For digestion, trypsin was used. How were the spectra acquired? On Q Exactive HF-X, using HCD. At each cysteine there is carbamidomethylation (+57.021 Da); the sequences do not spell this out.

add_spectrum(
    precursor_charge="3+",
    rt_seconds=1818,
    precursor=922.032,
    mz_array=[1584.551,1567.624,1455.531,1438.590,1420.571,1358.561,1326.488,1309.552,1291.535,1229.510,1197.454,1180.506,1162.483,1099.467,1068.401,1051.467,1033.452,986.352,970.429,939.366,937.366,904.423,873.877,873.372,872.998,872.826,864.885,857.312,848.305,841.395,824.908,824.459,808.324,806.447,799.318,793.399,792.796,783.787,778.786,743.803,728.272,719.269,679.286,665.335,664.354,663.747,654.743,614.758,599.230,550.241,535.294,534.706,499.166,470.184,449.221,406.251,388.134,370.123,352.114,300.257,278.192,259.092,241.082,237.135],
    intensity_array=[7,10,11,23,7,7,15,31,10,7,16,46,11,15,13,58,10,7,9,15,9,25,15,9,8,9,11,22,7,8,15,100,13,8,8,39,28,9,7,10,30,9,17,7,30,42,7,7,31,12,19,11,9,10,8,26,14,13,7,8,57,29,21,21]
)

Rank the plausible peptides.
VHDR[Label:13C(6)]S[Phospho]EEEEEEEEEEEEEQPR[Label:13C(6)] (99%)

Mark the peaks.
y2: 278.192
y3: 406.251
y4: 535.294
y8: 1051.467
y9: 1180.506
y10: 1309.552
y11: 1438.590
y12: 1567.624
b2: 237.135
b7: 939.366
b7++: 470.184
b8: 1068.401
b8++: 534.706
b9: 1197.454
b9++: 599.230
b10: 1326.488
b10++: 663.747
b11: 1455.531
b11++: 728.272
b12++: 792.796
b13++: 857.312
b15++: 986.352
y7-H2O: 904.423
y8-H2O: 1033.452
y9-H2O: 1162.483
y10-H2O: 1291.535
y11-H2O: 1420.571
b7-H3PO4: 841.395
b8-H3PO4: 970.429
b9-H3PO4: 1099.467
b9-H3PO4++: 550.241
b10-H3PO4++: 614.758
b10-H2O++: 654.743
b11-H3PO4++: 679.286
b11-H2O++: 719.269
b12-H3PO4++: 743.803
b12-H2O++: 783.787
b13-H3PO4++: 808.324
b13-H2O++: 848.305
b15-H3PO4++: 937.366
int. EE-H2O: 241.082
int. EE: 259.092
int. EEE-H2O: 370.123
int. EEE: 388.134

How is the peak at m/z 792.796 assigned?
That peak, m/z 792.796, is b12++: the first 12 residues (VHDRSEEEEEEE), charge 2+.